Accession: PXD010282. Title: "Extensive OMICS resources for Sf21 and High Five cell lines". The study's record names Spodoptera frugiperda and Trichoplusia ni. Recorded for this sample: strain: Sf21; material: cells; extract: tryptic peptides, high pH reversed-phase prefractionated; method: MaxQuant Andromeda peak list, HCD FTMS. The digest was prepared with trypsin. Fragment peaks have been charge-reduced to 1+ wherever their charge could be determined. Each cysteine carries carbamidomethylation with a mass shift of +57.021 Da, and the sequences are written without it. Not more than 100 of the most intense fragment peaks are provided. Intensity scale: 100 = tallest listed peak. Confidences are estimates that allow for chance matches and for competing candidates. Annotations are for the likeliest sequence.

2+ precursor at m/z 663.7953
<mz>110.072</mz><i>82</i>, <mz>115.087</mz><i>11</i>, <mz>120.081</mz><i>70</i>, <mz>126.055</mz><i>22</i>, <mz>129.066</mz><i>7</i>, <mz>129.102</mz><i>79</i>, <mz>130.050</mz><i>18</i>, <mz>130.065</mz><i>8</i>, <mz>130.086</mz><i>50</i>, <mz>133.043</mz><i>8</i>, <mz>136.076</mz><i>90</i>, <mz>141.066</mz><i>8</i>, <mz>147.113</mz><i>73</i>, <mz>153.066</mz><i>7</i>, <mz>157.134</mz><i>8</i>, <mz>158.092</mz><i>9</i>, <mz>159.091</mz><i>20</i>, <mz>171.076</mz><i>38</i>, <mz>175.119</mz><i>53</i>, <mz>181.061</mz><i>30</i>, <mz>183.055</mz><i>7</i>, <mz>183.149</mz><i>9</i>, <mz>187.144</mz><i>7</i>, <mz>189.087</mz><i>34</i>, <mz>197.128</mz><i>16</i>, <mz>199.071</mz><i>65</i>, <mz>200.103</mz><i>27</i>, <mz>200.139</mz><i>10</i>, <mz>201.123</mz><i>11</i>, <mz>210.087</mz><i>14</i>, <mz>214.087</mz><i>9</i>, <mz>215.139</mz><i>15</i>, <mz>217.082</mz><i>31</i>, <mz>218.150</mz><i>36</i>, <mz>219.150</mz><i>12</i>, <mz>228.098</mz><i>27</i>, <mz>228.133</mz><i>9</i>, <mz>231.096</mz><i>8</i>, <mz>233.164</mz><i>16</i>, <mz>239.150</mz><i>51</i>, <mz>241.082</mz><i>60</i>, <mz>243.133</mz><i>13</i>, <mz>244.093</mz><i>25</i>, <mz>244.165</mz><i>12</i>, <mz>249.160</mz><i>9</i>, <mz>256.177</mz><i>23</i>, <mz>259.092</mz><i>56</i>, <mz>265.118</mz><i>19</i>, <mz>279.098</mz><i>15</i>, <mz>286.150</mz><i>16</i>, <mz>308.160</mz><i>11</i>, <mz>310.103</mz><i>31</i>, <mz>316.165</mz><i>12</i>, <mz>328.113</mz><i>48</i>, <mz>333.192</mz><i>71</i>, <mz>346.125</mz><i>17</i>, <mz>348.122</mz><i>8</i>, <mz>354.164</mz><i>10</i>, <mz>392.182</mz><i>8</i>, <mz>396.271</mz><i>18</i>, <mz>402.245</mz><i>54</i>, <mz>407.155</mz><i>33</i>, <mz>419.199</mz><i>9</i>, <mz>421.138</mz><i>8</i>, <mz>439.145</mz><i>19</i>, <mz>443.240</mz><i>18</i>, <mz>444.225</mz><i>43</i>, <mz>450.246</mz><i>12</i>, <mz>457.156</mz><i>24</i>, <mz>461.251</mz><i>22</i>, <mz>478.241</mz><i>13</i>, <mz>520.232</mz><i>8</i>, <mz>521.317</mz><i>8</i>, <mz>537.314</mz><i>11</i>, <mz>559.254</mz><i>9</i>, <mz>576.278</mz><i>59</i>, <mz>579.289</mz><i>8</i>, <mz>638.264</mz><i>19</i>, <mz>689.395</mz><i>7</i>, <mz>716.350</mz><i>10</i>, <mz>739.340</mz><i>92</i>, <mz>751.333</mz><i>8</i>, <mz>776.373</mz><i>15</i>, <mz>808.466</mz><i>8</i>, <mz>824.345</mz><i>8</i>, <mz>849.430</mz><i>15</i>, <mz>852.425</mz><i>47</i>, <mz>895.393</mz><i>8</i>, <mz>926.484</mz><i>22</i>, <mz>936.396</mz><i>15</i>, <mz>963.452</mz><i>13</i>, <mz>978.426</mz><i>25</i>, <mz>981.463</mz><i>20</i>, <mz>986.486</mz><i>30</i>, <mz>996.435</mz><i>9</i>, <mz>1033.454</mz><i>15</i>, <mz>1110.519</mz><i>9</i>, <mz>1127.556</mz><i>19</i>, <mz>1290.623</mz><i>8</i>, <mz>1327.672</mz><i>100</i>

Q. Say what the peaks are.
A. y5 (739.340) | immonium Y (136.076) | y1-18 (129.102) | y1 (147.113) | y2 (333.192) | b2-18 (199.071) | y4 (576.278) | y1-17 (130.086) | b3-18 (328.113) | y6 (852.425) | y3-17 (444.225) | a2 (189.087) | int(YDQ) (407.155) | b2 (217.082) | b4-18 (457.156) | y3 (461.251) | immonium W (159.091) | y7 (981.463) | y3-18 (443.240) | b3 (346.125) | y7-18 (963.452) | y2-17 (316.165) | y4-17 (559.254) | y8 (1110.519) | int(LYD) (392.182)

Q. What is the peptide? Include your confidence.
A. ESEELYDQWK, 0.99

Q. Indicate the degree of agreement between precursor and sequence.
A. The error is -1.1 ppm relative to the theoretical m/z of 663.7961.

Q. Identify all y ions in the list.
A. y1, y2, y3, y4, y5, y6, y7 and y8.